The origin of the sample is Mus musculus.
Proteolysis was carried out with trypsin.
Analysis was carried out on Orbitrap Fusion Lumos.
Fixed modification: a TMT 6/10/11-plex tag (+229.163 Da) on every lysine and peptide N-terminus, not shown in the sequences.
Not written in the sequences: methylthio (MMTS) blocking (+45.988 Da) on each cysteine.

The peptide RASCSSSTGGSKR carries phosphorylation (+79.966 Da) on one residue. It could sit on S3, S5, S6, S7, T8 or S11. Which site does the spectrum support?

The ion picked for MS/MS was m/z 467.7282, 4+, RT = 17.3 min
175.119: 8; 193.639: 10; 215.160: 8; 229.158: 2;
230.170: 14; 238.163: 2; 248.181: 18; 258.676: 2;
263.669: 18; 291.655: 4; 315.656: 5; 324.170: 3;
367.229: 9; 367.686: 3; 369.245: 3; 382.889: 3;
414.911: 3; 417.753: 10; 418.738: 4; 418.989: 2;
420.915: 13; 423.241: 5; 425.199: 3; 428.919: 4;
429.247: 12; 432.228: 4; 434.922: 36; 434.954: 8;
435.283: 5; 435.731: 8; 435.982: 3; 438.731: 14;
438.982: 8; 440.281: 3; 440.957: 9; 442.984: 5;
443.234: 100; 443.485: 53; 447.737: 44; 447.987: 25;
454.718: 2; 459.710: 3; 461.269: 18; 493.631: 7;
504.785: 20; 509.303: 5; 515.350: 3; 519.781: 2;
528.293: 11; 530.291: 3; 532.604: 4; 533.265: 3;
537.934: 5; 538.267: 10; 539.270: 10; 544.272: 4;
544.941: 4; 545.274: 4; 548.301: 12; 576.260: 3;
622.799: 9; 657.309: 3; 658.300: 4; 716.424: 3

The modified residue is S3: RAS[+79.9663]CSSSTGGSKR. S3 fits y9++ at 548.301 and y10++ at 622.799; the alternative, S5, fails to. S3, not S6, is consistent with y8++ at 504.785, y9++ at 548.301 and y10++ at 622.799. With the modification on S3 there is a fit to y7++ at 461.269, y8++ at 504.785 and y9++ at 548.301; with it on S7 there is not.

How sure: firm
Peaks accounted for: 175.119 -> y1, 193.639 -> b1++, 229.158 -> b2++, 230.170 -> whole tag, 263.669 -> b3-H3PO4++, 367.229 -> y5++, 417.753 -> y6++, 425.199 -> b6-H3PO4++, 440.281 -> b2-NH3, 443.234 -> precursor-H3PO4++++, 443.485 -> precursor-H3PO4++++ iso1, 461.269 -> y7++, 504.785 -> y8++, 515.350 -> y2-NH3, 548.301 -> y9++, 576.260 -> b10-H3PO4++, 622.799 -> y10++, 657.309 -> y11-H3PO4++, 716.424 -> y5-NH3